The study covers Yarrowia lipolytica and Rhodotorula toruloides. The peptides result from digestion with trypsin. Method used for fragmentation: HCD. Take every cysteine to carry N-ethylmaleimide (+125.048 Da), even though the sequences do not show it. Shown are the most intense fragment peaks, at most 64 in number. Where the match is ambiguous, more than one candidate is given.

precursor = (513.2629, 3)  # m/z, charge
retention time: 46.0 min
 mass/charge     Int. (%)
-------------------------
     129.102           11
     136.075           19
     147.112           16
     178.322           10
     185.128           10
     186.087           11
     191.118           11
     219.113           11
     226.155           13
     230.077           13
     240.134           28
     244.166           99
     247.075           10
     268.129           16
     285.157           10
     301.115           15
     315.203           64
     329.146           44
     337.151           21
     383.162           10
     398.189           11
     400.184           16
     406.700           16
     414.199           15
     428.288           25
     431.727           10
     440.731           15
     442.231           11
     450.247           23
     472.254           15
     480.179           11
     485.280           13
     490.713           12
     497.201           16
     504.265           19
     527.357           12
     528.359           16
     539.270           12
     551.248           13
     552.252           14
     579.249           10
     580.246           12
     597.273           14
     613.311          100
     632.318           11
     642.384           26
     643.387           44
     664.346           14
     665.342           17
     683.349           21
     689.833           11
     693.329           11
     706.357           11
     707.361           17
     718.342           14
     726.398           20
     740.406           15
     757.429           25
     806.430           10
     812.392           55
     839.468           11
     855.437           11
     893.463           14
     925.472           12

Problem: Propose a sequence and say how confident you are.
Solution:
1. LRDSPNEIYQFR (99%)

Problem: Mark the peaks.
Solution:
450.247  y3
613.311  y4
726.398  y5
855.437  y6
472.254  b4
285.157  b5^2
683.349  b6
812.392  b7
406.700  b7^2
925.472  b8
665.342  b6-H2O
398.189  b7-NH3^2
136.075  imm(Y)

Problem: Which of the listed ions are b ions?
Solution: b4, b5, b6, b7 and b8.